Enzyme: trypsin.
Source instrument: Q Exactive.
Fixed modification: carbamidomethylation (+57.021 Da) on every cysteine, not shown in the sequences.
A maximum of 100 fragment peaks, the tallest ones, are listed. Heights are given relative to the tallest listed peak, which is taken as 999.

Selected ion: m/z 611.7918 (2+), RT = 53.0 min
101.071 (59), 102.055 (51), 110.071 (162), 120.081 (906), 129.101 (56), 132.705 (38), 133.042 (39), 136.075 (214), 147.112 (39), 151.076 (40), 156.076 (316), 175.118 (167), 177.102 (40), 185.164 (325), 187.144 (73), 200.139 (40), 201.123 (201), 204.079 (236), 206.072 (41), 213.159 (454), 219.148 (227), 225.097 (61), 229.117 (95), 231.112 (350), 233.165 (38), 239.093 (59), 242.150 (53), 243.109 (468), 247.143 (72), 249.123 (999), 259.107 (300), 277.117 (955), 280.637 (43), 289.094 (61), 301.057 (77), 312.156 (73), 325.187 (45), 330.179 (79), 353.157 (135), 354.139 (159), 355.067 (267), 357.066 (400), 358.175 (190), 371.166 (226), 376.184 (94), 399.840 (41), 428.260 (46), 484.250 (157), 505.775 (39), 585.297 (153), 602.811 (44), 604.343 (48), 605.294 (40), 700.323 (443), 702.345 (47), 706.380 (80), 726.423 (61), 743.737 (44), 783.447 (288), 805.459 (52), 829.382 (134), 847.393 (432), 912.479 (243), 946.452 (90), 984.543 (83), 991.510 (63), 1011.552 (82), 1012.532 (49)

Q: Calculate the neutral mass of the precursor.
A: Subtract 1.00728 from the m/z and multiply the result by 2: 1221.569 Da.

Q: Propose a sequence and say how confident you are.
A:
1) EFVFDTIQSH: almost certain, 99%

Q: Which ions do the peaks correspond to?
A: 249.123 = a2, 277.117 = b2, 120.081 = immonium F, 243.109 = y2, 700.323 = y6, 847.393 = y7, 156.076 = y1, 259.107 = b2-H2O, 219.148 = FV-CO internal, 371.166 = y3, 358.175 = b3-H2O, 110.071 = immonium H, 354.139 = y3-NH3, 484.250 = y4, 585.297 = y5, 353.157 = y3-H2O, 829.382 = y7-H2O, 376.184 = b3, 946.452 = y8, 247.143 = FV internal, 225.097 = y2-H2O, 101.071 = immonium Q, 242.150 = IQ internal, 102.055 = a1

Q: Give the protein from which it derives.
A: TNF receptor-associated factor 4 (TRAF4, Q9BUZ4), residues 201 to 210.

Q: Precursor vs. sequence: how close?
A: That is an error of +2.0 ppm, since the calculated m/z is 611.7906.

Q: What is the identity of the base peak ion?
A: m/z 249.123: a2, the first 2 residues (EF), charge 1+, minus CO.

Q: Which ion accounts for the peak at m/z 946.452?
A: That's y8 at m/z 946.452, in other words the last 8 residues (VFDTIQSH), charge 1+.